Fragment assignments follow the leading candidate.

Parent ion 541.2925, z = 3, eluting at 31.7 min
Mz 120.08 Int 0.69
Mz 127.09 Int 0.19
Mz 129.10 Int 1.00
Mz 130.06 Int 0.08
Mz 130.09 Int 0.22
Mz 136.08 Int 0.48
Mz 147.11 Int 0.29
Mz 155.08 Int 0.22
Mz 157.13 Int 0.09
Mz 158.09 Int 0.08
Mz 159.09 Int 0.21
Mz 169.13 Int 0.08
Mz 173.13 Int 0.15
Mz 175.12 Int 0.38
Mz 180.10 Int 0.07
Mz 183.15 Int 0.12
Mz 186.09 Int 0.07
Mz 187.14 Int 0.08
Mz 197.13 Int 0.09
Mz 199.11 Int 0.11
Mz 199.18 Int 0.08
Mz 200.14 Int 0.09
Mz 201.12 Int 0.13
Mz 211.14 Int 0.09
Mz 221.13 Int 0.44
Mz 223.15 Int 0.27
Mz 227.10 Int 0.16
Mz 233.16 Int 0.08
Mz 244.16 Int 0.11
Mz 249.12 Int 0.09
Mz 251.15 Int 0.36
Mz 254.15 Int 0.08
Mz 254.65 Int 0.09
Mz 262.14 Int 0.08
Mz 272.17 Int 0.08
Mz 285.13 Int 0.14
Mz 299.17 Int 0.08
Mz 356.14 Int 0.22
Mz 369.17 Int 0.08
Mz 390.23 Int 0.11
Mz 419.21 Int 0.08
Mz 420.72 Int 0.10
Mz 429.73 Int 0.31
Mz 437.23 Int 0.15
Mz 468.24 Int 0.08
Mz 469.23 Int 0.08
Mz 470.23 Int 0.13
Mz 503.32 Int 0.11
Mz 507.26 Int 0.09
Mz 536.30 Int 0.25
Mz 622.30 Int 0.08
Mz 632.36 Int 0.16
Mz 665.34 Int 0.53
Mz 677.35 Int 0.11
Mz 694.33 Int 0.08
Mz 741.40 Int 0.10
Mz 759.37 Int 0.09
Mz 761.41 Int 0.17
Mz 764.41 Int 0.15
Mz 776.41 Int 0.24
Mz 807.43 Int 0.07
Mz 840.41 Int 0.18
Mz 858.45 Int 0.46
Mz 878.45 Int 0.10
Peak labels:
y1: 147.11
y2: 262.14
y3: 390.23
y4: 503.32
y5: 632.36
y1-H2O: 129.10
y1-NH3: 130.09
Possible identities:
1. TTAGNKDTISELKDK picked at isotope +1 (prob. 20%)
2. GPIANIIHQQM(+15.99)GGLR picked at isotope +1 (prob. 15%)
Neutral mass: 1620.856 Da (M+1 peak)

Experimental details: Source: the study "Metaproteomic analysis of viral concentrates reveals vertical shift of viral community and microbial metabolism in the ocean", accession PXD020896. Sample conditions: organism: marine metagenome; material: seawater viral concentrate; extract: exoproteins 10 kDa to 0.2 µm, TCA/acetone precipitated. Enzymatic digestion was performed using trypsin. Instrument = Q Exactive; fragmentation = HCD.